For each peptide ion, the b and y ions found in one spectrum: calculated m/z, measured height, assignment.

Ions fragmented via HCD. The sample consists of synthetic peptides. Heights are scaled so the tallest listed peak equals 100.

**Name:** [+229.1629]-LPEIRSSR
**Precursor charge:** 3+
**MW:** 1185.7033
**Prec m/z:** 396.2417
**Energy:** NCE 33
175.119,4 [y1] 262.151,1 [y2] 309.688,100 [y5++]
343.254,25 [b1] 349.183,9 [y3] 419.771,2 [b5++]
422.735,15 [y7++] 440.307,2 [b2] 506.803,2 [b7++]
569.350,26 [b3]

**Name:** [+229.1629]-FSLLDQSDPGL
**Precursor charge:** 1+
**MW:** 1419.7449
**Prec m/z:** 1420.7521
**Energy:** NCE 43
286.176,8 [y3] 377.239,59 [b1] 464.271,100 [b2]
577.355,36 [b3] 690.439,11 [b4] 805.466,31 [b5]
933.524,2 [b6] 1135.583,1 [b8]

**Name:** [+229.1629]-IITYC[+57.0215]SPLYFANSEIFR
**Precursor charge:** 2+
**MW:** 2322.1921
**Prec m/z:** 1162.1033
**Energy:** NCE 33
175.119,18 [y1] 322.187,5 [y2] 343.254,100 [b1]
435.271,12 [y3] 456.338,64 [b2] 557.386,39 [b3]
564.314,3 [y4] 651.346,5 [y5] 720.449,17 [b4]
765.389,4 [y6] 836.426,7 [y7] 880.480,17 [b5]
967.512,15 [b6] 983.495,9 [y8] 1146.558,6 [y9]
1177.649,7 [b8] 1259.642,2 [y10] 1340.712,6 [b9]
1356.695,13 [y11] 1443.727,8 [y12] 1487.781,2 [b10]
1603.757,5 [y13] 1766.821,3 [y14] 1867.868,3 [y15]
1980.952,2 [y16]

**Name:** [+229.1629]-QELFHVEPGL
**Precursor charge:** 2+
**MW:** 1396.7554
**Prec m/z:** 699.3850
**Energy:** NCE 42
132.102,4 [y1] 189.123,14 [y2] 286.176,33 [y3]
358.229,15 [b1] 442.745,19 [b5++] 487.271,53 [b2]
492.279,1 [b6++] 556.801,1 [b7++] 600.355,77 [b3]
747.424,100 [b4] 884.483,13 [b5] 983.551,2 [b6]

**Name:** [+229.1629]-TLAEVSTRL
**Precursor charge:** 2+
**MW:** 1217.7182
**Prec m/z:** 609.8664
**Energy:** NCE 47
132.102,4 [y1] 288.203,13 [y2] 331.218,76 [b1]
389.251,8 [y3] 444.302,57 [b2] 476.283,7 [y4]
515.339,71 [b3] 544.319,5 [b8++] 575.351,16 [y5]
644.382,100 [b4] 704.394,3 [y6] 743.450,17 [b5]
775.431,16 [y7] 830.482,7 [b6] 888.515,5 [y8]

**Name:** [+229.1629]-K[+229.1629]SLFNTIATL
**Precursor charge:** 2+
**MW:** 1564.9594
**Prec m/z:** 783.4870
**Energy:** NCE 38
132.102,2 [y1] 233.150,9 [y2] 524.831,49 [b5++]
575.355,100 [b6++] 587.428,3 [b1] 631.897,28 [b7++]
667.416,21 [b8++] 674.460,1 [b2] 717.940,3 [b9++]
787.544,2 [b3] 934.613,2 [b4] 1048.656,3 [b5]
1149.703,3 [b6] 1262.787,1 [b7]

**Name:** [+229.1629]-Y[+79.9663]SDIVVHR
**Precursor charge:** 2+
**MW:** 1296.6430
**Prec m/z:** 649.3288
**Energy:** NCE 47
175.119,76 [y1] 312.178,15 [y2] 411.246,8 [y3]
473.200,10 [b1] 510.315,5 [y4] 560.232,4 [b2]
623.399,18 [y5] 675.259,100 [b3] 738.426,2 [y6]
788.343,27 [b4] 887.411,12 [b5]

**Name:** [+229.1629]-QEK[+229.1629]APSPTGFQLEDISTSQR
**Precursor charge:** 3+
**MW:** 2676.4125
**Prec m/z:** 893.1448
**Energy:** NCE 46
120.081,56 [immonium F] 175.119,81 [y1] 303.178,18 [y2]
358.229,81 [b1] 390.210,24 [y3] 422.768,71 [b3++]
458.287,74 [b4++] 487.271,82 [b2] 491.257,16 [y4]
506.813,10 [b5++] 550.329,71 [b6++] 578.289,26 [y5]
649.379,14 [b8++] 677.890,23 [b9++] 691.373,100 [y6]
806.400,23 [y7] 815.454,6 [b11++] 844.529,31 [b3]
915.566,19 [b4] 935.443,16 [y8] 1048.527,12 [y9]
1099.651,7 [b6] 1176.585,5 [y10] 1578.776,4 [y14]

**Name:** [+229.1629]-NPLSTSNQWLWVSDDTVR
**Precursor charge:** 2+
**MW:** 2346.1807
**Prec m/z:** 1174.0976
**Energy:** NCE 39
175.119,30 [y1] 274.187,6 [y2] 344.213,100 [b1]
375.235,56 [y3] 441.266,18 [b2] 490.262,44 [y4]
554.350,22 [b3] 605.289,4 [y5] 641.382,16 [b4]
692.321,16 [y6] 742.430,8 [b5] 791.389,14 [y7]
829.462,4 [b6] 943.505,8 [b7] 977.469,19 [y8]
1071.563,14 [b8] 1090.553,14 [y9] 1257.642,5 [b9]
1276.632,10 [y10] 1370.727,8 [b10] 1404.691,4 [y11]
1518.734,4 [y12]

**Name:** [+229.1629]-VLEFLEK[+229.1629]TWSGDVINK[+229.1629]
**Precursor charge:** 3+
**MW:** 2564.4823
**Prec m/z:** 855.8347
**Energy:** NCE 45
329.239,100 [b1] 376.276,25 [y1] 442.323,77 [b2]
490.319,25 [y2] 571.365,48 [b3] 603.403,12 [y3]
659.413,5 [b7++] 702.471,11 [y4] 709.937,3 [b8++]
718.434,25 [b4] 817.498,3 [y5] 831.518,14 [b5]
874.520,5 [y6] 932.516,11 [b12++] 960.560,17 [b6]
961.552,14 [y7] 1147.631,4 [y8] 1248.679,4 [y9]

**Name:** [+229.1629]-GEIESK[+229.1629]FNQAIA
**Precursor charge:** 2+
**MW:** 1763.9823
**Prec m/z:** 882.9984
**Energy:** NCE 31
287.192,2 [b1] 416.234,8 [b2] 529.318,4 [b3]
551.829,6 [b6++] 625.363,6 [b7++] 658.361,7 [b4]
682.385,16 [b8++] 745.393,2 [b5] 746.414,54 [b9++]
781.933,100 [b10++] 838.475,72 [b11++] 1020.604,2 [y7]
1102.651,2 [b6] 1107.636,4 [y8] 1236.679,2 [y9]
1249.719,1 [b7] 1349.763,2 [y10] 1363.762,1 [b8]